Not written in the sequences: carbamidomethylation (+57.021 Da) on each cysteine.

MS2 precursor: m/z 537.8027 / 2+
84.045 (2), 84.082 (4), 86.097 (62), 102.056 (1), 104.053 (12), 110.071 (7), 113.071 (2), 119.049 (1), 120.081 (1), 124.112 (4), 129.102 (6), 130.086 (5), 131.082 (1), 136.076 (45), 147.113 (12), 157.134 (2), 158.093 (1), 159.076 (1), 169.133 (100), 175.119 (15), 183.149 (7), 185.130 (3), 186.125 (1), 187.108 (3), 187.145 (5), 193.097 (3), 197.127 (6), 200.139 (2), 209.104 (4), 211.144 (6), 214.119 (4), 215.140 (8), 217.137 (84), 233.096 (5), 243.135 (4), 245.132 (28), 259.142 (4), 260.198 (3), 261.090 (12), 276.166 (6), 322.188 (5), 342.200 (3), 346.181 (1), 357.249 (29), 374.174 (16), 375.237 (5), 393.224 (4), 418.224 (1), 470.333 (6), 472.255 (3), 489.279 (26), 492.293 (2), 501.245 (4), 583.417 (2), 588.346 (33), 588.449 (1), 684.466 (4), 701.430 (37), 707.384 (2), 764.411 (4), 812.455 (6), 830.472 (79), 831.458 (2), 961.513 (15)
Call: LMELVNVTR
Reliability: 0.99
Modifications: none
Chemical formula: C46H83N13O14S
Backbone bonds with an ion: 8 of 8
Precursor neutral mass: 1073.591 Da
Order not shown by the fragments: none
Peak assignments: y1 at 175.119; y2 at 276.166; y3 at 375.237; y4 at 489.279; y5 at 588.346; y6 at 701.430; y7 at 830.472; y8 at 961.513; b2 at 245.132; b3 at 374.174; y1-17 at 158.093; y2-17 at 259.142; y4-17 at 472.255; y7-18 at 812.455; a2 at 217.137; a3 at 346.181; internal-VN-28 at 186.125; internal-VN at 214.119; internal-EL-28 at 215.140; internal-ME-28 at 233.096; internal-EL at 243.135; internal-ME at 261.090; internal-ELV at 342.200; E-18 immonium at 84.045; L/I immonium at 86.097; E immonium at 102.056; M immonium at 104.053

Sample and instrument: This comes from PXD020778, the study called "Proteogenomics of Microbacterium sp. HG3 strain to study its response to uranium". Origin (species): Microbacterium sp. Conditions of this sample: strain: HG3. The sample was digested using trypsin. Which instrument? Q Exactive HF.